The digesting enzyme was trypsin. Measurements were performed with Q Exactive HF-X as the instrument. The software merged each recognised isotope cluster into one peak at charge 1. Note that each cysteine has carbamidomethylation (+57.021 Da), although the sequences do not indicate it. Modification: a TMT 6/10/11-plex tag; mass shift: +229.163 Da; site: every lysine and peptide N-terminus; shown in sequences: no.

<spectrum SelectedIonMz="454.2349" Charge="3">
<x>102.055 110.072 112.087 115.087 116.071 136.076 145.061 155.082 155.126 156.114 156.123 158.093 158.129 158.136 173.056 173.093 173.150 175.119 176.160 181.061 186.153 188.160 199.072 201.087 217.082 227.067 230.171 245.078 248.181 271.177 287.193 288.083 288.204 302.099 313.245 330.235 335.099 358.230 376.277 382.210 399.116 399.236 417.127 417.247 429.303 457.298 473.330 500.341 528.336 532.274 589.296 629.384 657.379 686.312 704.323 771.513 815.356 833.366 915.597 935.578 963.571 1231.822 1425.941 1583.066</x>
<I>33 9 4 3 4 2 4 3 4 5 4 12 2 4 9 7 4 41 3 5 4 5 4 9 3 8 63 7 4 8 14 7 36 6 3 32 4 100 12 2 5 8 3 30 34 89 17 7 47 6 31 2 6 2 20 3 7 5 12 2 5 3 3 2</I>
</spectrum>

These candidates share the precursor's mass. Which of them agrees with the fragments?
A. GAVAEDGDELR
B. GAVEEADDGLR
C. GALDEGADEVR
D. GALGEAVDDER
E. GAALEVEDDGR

Answer: A
Matched ions (b and y): 12 for A, 5 for B, 4 for C, 7 for D and 3 for E.

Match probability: 99%
Peak labels: 175.119 -> y1, 288.204 -> y2, 417.247 -> y3, 532.274 -> y4, 589.296 -> y5, 704.323 -> y6, 833.366 -> y7, 287.193 -> b1, 358.230 -> b2, 457.298 -> b3, 528.336 -> b4, 657.379 -> b5, 158.093 -> y1-NH3, 271.177 -> y2-NH3, 399.236 -> y3-H2O, 686.312 -> y6-H2O, 815.356 -> y7-H2O, 330.235 -> a2, 429.303 -> a3, 500.341 -> a4, 629.384 -> a5, 145.061 -> internal DG-CO, 173.056 -> internal DG, 173.093 -> internal AE-CO, 201.087 -> internal AE, 217.082 -> internal ED-CO, 227.067 -> internal ED-H2O, 245.078 -> internal ED, 288.083 -> internal DGD, 302.099 -> internal EDG, 417.127 -> internal EDGD, 102.055 -> Imm-E, 112.087 -> Imm-R-NH3, 230.171 -> tag ion